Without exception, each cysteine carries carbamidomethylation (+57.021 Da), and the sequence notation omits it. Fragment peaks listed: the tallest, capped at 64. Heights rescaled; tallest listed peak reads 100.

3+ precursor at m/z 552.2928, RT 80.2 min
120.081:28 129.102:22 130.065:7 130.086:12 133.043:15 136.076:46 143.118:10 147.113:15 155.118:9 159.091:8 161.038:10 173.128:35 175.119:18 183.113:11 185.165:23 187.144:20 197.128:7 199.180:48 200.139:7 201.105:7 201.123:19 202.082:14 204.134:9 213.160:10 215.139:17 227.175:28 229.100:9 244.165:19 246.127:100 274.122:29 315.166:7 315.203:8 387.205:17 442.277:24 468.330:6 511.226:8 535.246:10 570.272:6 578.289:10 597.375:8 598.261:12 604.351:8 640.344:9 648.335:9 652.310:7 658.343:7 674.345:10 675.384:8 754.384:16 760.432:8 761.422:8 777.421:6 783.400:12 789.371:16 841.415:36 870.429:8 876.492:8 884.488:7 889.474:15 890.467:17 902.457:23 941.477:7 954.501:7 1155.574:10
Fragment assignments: [(147.11, "y1 +K"), (244.17, "y2 +P"), (315.20, "y3 +A"), (640.34, "y6 +TSH"), (754.38, "y7 +N"), (841.42, "y8 +S"), (954.50, "y9 +L"), (1155.57, "y11 +SN"), (578.29, "y11(2+)"), (274.12, "b2 +CI"), (387.21, "b3 +L"), (129.10, "y1-H2O"), (130.09, "y1-NH3"), (133.04, "a1"), (246.13, "a2"), (315.17, "int LSN")]
Top candidate: CILLSNLSNTSHAPK - 0.99
Elemental formula: C70H119N21O23S | Cleavages seen: 10 of 14 | From protein: Fatty acid synthase (Fasn, P19096) | Neutral mass: 1653.857 Da

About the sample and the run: The sample was taken from Mus musculus. Sample details: genotype: wild type. The proteins underwent trypsin digestion. Tandem mass spectra were obtained on Q Exactive Plus by means of HCD fragmentation.